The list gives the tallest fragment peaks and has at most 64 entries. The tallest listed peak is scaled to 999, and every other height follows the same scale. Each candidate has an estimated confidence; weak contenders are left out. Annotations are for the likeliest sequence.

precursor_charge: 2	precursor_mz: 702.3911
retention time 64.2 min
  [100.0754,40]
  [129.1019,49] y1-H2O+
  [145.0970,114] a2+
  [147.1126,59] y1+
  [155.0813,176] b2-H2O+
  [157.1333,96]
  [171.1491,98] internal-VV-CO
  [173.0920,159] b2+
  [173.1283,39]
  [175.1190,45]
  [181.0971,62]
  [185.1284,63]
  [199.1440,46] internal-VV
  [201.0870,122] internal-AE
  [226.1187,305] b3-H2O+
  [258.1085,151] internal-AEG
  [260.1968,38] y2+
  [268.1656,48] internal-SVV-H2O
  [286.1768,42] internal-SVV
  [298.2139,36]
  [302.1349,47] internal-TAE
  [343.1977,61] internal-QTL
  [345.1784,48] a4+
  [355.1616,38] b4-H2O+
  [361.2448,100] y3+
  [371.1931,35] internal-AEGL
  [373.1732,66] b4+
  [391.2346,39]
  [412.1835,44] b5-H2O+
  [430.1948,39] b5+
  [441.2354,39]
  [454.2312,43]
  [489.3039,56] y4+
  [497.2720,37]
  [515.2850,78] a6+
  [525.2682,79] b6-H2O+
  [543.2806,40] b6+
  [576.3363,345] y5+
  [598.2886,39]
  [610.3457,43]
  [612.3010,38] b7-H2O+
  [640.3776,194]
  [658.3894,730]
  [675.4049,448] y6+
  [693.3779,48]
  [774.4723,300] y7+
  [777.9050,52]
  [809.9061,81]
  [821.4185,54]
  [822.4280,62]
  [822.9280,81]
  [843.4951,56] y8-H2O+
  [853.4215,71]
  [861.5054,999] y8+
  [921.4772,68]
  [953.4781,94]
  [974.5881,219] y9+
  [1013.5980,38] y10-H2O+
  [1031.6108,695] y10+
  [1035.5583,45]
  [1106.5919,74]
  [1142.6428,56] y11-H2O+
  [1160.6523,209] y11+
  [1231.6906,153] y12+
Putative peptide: ATAEGLSVVSQTLK
Confidence in the match: near certain, 99%
Alternative assignments: none found
Precursor error: +0.6 ppm; Intensity explained: 71%; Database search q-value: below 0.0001; Measured neutral mass: 1402.768 Da; Stretches of unproven order: A1-T2

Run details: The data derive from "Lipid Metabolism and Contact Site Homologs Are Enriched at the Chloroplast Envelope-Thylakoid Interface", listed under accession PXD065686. In terms of species, the sample is from Lathyrus oleraceus. Sample details: material: chloroplast membrane fraction; extract: sucrose gradient membrane fraction, in-gel tryptic digest. Enzyme used for proteolysis: trypsin. Acquisition instrument: Orbitrap Eclipse.